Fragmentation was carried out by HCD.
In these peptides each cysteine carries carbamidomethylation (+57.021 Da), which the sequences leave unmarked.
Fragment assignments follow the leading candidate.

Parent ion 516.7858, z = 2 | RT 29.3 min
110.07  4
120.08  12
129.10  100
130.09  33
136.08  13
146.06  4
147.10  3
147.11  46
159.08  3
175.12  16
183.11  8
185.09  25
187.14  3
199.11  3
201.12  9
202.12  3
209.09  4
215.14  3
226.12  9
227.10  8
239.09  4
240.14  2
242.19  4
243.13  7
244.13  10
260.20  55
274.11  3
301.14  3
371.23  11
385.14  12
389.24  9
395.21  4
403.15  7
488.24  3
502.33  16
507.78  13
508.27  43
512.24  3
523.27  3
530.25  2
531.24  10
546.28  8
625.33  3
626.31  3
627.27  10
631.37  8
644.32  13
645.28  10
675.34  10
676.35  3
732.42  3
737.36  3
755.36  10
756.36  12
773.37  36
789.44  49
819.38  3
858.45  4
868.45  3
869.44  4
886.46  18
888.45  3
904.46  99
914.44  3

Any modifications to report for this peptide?
No, none to report.

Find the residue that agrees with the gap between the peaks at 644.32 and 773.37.
That is a gap of 129.05, so it matches glutamate (E) (residue mass 129.04).

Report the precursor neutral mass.
M = (m/z − 1.00728) × 2 = 1031.557 Da.

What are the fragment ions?
- y1+ +K, 147.11
- y2+ +L, 260.20
- y3+ +E, 389.24
- y4+ +L, 502.33
- y5+ +E, 631.37
- y6+ +T, 732.42
- y7+ +G, 789.44
- y8+ +D, 904.46
- b2+ +KD, 244.13
- b5+ +GTE, 531.24
- b6+ +L, 644.32
- b7+ +E, 773.37
- b8+ +L, 886.46
- y1-H2O+, 129.10
- y1-NH3+, 130.09
- y2-H2O+, 242.19
- y3-H2O+, 371.23
- b2-H2O+, 226.12
- b2-NH3+, 227.10
- b6-H2O+, 626.31
- b7-H2O+, 755.36
- b7-NH3+, 756.36
- b8-H2O+, 868.45
- b8-NH3+, 869.44
- p-H2O++, 507.78
- p-NH3++, 508.27
- internal GT, 159.08
- internal EL-CO, 215.14
- internal EL, 243.13
- internal DGTE, 403.15

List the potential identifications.
KDGTELELK, probability 99%

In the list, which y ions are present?
y1, y2, y3, y4, y5, y6, y7 and y8.

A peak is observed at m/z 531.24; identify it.
m/z 531.24 = b5+; the first 5 residues (KDGTE), charge 1+.

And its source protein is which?
Delta(14)-sterol reductase LBR (LBR, Q14739), residues 42 to 50.